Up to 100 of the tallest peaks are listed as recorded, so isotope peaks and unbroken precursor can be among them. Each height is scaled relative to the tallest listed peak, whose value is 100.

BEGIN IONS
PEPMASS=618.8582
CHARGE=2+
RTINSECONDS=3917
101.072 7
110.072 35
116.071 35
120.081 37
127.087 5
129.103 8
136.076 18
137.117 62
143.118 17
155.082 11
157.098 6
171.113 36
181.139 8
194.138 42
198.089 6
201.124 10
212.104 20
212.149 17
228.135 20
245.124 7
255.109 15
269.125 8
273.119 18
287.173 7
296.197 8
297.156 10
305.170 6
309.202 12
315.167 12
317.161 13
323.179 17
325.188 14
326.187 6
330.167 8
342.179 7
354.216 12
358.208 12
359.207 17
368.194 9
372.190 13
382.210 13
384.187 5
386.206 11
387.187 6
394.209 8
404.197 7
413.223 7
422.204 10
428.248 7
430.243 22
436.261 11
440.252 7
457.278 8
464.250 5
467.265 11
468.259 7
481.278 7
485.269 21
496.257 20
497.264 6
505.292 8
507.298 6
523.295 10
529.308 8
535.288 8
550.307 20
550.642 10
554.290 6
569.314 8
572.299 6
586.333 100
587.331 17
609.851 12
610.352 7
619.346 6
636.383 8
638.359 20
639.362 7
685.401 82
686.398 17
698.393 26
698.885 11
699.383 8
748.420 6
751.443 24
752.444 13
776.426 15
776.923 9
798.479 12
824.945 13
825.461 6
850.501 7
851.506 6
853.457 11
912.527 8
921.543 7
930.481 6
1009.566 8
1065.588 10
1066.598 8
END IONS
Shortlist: {"GLGPNLVGVAPSR": "99%"}
Modified residues: none; Calculated mass: 1235.6986 Da; Precursor mass error: +2.6 ppm; Share of listed intensity explained: 34%; Observed mass: 1235.702 Da; Order not shown by the fragments: G1-L2, P11-R13
Fragment matches: a2+ = 143.118; b2+ = 171.113; b3+ = 228.135; y2-NH3+ = 245.124; internal GPN = 269.125; b4+ = 325.188; y3-NH3+ = 342.179; y3+ = 359.207; internal LGPN = 382.210; b5-NH3+ = 422.204; y4+ = 430.243; internal PNLVG = 481.278; y10++ = 505.292; y5+ = 529.308; b6-NH3+ = 535.288; y6-NH3+ = 569.314; y6+ = 586.333; y6+ iso1 = 587.331; p-H2O++ = 609.851; p-H2O++ iso1 = 610.352; y7+ = 685.401; y7+ iso1 = 686.398; y8+ = 798.479; y9+ = 912.527; y10+ = 1009.566

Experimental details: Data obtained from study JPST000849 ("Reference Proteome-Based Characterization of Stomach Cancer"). This sample is of Homo sapiens origin. Conditions of this sample: strain: SNU-1; material: cells; health: stomach cancer; fraction: fraction 7. Protease used: trypsin. Tandem mass spectra were obtained on Q Exactive by means of HCD fragmentation.